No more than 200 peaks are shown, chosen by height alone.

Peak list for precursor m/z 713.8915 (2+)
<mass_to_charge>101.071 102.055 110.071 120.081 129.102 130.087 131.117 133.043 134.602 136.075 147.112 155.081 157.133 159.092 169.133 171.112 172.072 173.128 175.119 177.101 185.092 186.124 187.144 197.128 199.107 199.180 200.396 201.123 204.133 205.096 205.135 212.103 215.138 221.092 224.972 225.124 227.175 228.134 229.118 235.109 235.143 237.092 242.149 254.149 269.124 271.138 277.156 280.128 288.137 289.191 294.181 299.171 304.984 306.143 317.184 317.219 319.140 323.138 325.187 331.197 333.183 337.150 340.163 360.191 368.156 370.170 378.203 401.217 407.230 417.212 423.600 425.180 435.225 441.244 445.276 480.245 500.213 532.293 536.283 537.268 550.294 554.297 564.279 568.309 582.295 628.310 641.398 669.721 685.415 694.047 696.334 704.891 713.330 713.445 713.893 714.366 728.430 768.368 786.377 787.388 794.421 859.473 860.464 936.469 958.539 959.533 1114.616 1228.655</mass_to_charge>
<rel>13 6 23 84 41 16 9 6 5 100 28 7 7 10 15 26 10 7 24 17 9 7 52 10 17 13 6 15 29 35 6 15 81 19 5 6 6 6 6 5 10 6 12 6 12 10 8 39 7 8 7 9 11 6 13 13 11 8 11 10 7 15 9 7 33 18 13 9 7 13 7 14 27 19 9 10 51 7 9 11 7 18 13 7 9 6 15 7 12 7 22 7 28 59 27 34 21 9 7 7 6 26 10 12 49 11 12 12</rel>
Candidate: TPNGVVM[Oxidation]APVQLGK
Match probability: 0.99
Alternative assignments: n/a
Modified residues: oxidation on M7
Chemical formula: C62H107N17O19S
Monoisotopic mass: 1425.7650 Da
Mass error: +2.4 ppm
Explained intensity: 23%
Bond coverage: 10 of 13
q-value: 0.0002
Measured neutral mass: 1425.768 Da
Residues whose order the peaks leave open: T1-P2, M7-A8, P9-V10
Ions assigned:
imm Q	101.071
y1-H2O	129.102
y1-NH3	130.087
y1	147.112
a2	171.112
y2-H2O	186.124
b2	199.107
y2	204.133
y2 13C	205.135
y3	317.219
b4	370.170
y4	445.276
b6-H2O	550.294
b6	568.309
y6	641.398
precursor-H2O^2	704.891
precursor^2	713.893
b8-H2O	768.368
b8	786.377
y8	859.473
y9	958.539
y11	1114.616
y12	1228.655

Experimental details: The protease here was trypsin. Instrument: Q Exactive HF-X (fragmentation by HCD).